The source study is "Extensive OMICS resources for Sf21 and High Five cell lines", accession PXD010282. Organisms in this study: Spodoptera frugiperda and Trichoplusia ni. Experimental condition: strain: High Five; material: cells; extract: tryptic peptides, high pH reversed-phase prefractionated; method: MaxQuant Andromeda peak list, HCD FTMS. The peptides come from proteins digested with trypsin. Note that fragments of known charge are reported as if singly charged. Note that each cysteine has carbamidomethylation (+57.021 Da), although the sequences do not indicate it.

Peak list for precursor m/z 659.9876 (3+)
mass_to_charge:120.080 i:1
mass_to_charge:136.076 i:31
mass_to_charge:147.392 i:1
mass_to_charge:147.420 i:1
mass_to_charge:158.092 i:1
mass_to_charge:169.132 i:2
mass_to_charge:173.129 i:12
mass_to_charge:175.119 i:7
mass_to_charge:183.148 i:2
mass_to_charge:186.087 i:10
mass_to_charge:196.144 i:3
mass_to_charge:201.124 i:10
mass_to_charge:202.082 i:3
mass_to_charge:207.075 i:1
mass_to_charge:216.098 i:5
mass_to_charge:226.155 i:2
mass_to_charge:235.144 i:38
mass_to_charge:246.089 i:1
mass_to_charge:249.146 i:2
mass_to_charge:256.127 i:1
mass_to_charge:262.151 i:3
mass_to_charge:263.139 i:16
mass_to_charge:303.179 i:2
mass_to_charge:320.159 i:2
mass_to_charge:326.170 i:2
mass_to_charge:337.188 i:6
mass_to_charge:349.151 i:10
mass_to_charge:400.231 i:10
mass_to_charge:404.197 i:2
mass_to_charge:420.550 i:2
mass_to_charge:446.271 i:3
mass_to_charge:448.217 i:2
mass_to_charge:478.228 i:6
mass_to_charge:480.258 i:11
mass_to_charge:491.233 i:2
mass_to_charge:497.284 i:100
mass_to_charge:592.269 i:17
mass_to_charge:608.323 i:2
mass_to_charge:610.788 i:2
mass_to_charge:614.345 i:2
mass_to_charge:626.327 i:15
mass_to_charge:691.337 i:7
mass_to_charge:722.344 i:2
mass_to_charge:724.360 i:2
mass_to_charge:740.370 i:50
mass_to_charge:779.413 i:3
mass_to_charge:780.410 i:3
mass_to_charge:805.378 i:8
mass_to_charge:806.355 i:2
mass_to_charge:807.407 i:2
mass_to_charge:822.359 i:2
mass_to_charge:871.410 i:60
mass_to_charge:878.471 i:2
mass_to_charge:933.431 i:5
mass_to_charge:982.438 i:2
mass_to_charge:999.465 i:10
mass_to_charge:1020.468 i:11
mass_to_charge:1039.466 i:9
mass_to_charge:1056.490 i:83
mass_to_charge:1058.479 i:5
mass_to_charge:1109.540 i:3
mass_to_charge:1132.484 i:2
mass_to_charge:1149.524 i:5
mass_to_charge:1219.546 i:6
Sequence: SLVSNLSQESQNVNSESR (prob. 99%)
Modifications: none
Chemical formula: C78H132N26O34
Calculated monoisotopic mass: 1976.9399 Da
Intensity explained: 15%
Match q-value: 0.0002
Order not shown by the fragments: S1-L2, V3-L6, S7-Q8, S15-E16
Identified fragments:
| m/z | ion |
|---|---|
| 158.09 | y1-NH3 |
| 173.13 | a2 |
| 175.12 | y1 |
| 201.12 | b2 |
| 262.15 | y2 |
| 478.23 | y4 |
| 592.27 | y5 |
| 614.35 | b6 |
| 691.34 | y6 |
| 805.38 | y7 |
| 933.43 | y8 |
| 1020.47 | y9 |
| 1132.48 | y10-NH3 |
| 1149.52 | y10 |